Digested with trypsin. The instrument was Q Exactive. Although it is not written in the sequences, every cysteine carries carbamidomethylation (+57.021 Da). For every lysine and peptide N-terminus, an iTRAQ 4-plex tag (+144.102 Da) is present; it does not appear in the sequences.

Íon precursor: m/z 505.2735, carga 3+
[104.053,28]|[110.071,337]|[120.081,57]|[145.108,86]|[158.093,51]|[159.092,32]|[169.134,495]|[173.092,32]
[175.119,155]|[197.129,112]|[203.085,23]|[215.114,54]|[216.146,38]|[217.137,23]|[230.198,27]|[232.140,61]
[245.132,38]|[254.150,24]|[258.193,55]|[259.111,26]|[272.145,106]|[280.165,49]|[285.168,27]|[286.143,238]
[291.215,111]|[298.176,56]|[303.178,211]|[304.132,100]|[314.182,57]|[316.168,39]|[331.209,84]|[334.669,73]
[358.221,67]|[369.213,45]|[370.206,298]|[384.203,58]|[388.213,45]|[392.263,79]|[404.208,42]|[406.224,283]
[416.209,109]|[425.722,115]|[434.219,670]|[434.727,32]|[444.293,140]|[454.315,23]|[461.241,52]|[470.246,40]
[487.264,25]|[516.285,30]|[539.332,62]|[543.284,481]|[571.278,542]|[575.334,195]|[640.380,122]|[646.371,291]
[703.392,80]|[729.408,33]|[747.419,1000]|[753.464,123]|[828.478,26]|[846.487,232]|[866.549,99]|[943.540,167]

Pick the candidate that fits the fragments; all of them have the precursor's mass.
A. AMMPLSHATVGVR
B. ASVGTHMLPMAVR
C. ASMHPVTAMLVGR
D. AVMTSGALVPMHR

Option: C; peptide: ASMHPVTAMLVGR.

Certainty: 99%
Fragment matches: 175.12 -> y1, 232.14 -> y2, 331.21 -> y3, 444.29 -> y4, 575.33 -> y5, 646.37 -> y6, 747.42 -> y7, 846.49 -> y8, 943.54 -> y9, 216.15 -> b1, 303.18 -> b2, 434.22 -> b3, 571.28 -> b4, 286.14 -> b4²⁺, 334.67 -> b5²⁺, 384.20 -> b6²⁺, 434.73 -> b7²⁺, 470.25 -> b8²⁺, 158.09 -> y1-NH3, 215.11 -> y2-NH3, 314.18 -> y3-NH3, 729.41 -> y7-H2O, 828.48 -> y8-H2O, 285.17 -> b2-H2O, 416.21 -> b3-H2O, 425.72 -> b7-H2O²⁺, 461.24 -> b8-H2O²⁺, 406.22 -> a3, 543.28 -> a4, 169.13 -> internal PV-CO, 173.09 -> internal TA, 197.13 -> internal PV, 203.09 -> internal AM, 217.14 -> internal ML-CO, 245.13 -> internal ML, 280.17 -> internal PVT-H2O, 298.18 -> internal PVT, 304.13 -> internal TAM, 316.17 -> internal AML, 369.21 -> internal PVTA, 104.05 -> imm. M, 110.07 -> imm. H, 145.11 -> intact tag